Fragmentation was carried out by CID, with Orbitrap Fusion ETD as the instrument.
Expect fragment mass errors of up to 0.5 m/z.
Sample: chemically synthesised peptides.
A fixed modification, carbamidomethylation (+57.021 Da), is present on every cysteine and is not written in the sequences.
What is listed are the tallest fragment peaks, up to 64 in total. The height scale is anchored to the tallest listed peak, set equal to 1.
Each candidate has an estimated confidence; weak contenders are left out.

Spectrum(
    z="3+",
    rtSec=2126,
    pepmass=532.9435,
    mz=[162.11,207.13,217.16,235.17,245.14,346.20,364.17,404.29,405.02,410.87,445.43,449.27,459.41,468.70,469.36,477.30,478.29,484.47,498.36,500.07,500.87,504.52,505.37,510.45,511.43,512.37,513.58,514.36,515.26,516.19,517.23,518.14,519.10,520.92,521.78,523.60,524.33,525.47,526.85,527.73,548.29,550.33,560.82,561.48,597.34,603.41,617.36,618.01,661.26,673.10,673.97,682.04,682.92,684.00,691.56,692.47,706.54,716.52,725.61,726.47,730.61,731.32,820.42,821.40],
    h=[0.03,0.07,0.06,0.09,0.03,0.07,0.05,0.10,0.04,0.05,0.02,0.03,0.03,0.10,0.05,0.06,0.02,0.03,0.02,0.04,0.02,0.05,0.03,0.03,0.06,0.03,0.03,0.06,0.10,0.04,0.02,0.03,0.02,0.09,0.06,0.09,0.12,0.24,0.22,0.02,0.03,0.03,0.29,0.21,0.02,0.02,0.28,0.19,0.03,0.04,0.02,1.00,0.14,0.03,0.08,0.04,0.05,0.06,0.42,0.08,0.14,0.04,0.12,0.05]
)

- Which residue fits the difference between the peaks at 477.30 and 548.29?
  The distance between the peaks is 70.99, which fits the residue mass of alanine (A), 71.04.

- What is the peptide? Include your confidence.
  FSELALETRFNNR
Certainty: firm, 99%

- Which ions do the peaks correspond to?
  a2+ (207.13) | b2+ (235.17) | b3+ (364.17) | y6++ (404.29) | y7++ (468.70) | b4+ (477.30) | b4+ isotope (478.29) | b9-H2O++ (515.26) | b9++ (524.33) | y8++ (525.47) | b5+ (548.29) | y4+ (550.33) | y9++ (560.82) | y10++ (617.36) | b6+ (661.26) | y11++ (682.04) | y12++ (725.61)